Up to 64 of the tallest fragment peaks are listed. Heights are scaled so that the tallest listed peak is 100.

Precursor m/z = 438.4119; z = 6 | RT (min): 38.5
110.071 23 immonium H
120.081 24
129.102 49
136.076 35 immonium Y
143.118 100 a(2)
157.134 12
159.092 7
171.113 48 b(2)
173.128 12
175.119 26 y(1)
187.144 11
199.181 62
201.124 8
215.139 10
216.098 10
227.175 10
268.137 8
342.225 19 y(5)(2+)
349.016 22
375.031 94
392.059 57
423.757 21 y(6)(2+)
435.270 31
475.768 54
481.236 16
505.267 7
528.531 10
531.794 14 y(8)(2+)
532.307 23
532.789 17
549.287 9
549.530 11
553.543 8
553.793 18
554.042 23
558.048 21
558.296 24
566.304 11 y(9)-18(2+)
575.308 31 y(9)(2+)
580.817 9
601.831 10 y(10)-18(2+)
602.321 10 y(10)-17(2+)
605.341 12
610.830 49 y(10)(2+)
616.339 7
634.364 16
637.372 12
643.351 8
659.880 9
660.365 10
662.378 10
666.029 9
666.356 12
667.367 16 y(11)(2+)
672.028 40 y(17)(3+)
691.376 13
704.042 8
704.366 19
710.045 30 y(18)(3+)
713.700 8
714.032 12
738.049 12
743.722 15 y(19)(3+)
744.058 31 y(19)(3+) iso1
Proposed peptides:
  AVLITNSNVRHSLASSEYPVRRR 99%
Elemental formula: C112H189N39O34
Calculated mass: 2624.4259 Da
Precursor mass error: +0.7 ppm
Explained intensity: 38%
Bonds covered: 11 of 22
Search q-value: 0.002
Observed mass: 2624.428 Da
Residues the ladder does not order: A1-V2, S7-S12, S16-E17, P19-R22

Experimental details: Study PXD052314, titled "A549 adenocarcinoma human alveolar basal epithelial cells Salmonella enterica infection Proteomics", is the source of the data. Species in the dataset: Escherichia coli and Homo sapiens. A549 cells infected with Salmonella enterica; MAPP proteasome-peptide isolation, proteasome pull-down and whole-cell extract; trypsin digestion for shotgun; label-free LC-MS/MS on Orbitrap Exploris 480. Sample preparation did not include digestion with a protease. The measurements used Orbitrap Exploris 480 as the mass spectrometer and HCD for fragmentation.